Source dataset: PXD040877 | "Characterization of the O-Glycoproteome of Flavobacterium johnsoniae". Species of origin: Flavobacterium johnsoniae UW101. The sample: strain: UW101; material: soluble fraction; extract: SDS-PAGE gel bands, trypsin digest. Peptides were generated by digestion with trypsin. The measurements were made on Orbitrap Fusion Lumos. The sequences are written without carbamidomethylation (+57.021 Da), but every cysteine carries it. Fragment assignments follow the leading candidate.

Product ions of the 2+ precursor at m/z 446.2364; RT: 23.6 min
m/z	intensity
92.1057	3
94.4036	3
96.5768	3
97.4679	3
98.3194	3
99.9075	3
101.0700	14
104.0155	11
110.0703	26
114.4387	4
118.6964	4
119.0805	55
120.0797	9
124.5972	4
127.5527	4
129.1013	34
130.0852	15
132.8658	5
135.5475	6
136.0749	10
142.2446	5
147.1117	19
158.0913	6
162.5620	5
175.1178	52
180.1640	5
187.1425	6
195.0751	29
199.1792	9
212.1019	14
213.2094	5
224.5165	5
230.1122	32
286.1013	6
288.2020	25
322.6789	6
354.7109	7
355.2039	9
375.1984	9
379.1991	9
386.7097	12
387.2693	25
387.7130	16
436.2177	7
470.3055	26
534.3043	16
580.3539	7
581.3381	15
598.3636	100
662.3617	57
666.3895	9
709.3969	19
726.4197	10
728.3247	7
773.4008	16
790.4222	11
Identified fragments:
* 175.1178 = y(1)
* 288.2020 = y(2)
* 387.2693 = y(3)
* 534.3043 = y(4)
* 662.3617 = y(5)
* 790.4222 = y(6)
* 230.1122 = b(2)
* 158.0913 = y(1)-NH3
* 470.3055 = y(4)-CH4SO
* 598.3636 = y(5)-CH4SO
* 726.4197 = y(6)-CH4SO
* 773.4008 = y(6)-NH3
* 212.1019 = b(2)-H2O
* 101.0700 = Imm-Q
Peptide call: TQQM(+15.99)VLR
ID confidence: 99%
Monoisotopic mass: 890.4644 Da
Matched intensity: 48%
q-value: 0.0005
Taxon: Flavobacterium johnsoniae
Precursor neutral mass: 890.458 Da